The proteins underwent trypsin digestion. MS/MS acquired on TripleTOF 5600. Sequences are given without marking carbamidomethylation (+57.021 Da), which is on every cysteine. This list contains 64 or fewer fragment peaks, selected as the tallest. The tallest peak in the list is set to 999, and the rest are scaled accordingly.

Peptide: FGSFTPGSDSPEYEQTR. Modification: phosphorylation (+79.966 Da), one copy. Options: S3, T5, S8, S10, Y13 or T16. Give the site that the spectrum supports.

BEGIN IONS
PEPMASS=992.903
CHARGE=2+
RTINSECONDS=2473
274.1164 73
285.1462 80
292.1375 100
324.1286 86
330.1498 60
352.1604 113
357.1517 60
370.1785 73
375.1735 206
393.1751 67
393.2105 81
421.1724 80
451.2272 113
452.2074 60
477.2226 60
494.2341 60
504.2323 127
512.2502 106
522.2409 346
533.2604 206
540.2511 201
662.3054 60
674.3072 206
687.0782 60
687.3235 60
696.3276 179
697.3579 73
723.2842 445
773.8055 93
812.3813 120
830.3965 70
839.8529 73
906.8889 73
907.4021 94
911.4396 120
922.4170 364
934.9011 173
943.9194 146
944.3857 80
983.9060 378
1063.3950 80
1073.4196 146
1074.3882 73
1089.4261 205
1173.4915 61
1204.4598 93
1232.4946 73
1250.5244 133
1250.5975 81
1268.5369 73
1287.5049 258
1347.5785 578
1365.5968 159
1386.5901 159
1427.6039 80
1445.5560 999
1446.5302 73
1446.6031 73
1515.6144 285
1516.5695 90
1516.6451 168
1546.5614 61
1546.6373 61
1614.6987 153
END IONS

Localization to S10 is in line with y8 at 1089.4261 and y9 at 1204.4598; localization to S8 is not. Judged by y5 at 696.3276, y7 at 922.4170 and b10 at 1063.3950, the fit is to S10 and not to Y13. The assignment to S10 agrees with y12++ at 723.2842, y8 at 1089.4261 and y12 at 1445.5560, while the assignment to T5 does not. The answer is S10, corresponding to FGSFTPGSDS(ph)PEYEQTR.

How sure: confident, 99%
Marked peaks:
533.2604,y4
696.3276,y5 +Y
922.4170,y7 +PE
1089.4261,y8 +S(ph)
1204.4598,y9 +D
1445.5560,y12 +PGS
723.2842,y12++
773.8055,y13++ +T
540.2511,b5
1063.3950,b10
1250.5244,y11-H3PO4
1347.5785,y12-H3PO4
674.3072,y12-H3PO4++
274.1164,b3-H2O
522.2409,b5-H2O
512.2502,a5
943.9194,p-H3PO4++
983.9060,p-H2O++
393.1751,internal-GSFT
421.1724,internal-YEQ
Another precursor seems to contribute: GNPTVEVDVCCSDGTFAR [z=2] - b8 812.3813, y9 1073.4196, y11 1287.5049, y13 1515.6144, y14 1614.6987